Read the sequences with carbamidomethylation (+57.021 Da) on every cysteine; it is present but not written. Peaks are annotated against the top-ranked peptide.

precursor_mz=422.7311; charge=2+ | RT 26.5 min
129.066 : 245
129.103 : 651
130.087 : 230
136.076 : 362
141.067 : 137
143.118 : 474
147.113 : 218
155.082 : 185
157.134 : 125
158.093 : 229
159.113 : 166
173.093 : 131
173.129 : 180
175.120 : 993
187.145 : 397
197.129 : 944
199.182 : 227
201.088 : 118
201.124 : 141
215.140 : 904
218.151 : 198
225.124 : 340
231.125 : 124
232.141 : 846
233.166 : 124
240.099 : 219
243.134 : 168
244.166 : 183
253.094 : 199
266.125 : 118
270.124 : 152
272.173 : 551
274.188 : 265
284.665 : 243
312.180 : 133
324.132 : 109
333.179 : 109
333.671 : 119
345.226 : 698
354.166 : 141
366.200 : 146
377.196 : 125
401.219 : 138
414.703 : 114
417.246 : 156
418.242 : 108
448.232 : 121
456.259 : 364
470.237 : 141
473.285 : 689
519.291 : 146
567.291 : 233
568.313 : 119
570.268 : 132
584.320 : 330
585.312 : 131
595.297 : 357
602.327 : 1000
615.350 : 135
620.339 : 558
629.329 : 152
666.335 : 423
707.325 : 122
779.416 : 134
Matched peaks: y1-NH3 158.093; y1 175.120; a2 215.140; b2-H2O 225.124; y2 232.141; b2 243.134; y3 345.226; b3-H2O 354.166; y4-NH3 456.259; y4 473.285; y5-H2O 584.320; y5 602.327
Match: ELEQLGR, probability 0.98
Precursor error: +3.1 ppm
Matched intensity: 37%
Observed mass: 843.448 Da
Residues the ladder does not order: E1-L2

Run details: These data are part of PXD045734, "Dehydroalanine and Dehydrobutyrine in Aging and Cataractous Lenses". Sample source (organism): Homo sapiens. Sample conditions: material: lens fiber cells; extract: urea-insoluble fraction; lens region: outer nucleus. Digest: trypsin. Spectra from Q Exactive, fragmentation method HCD.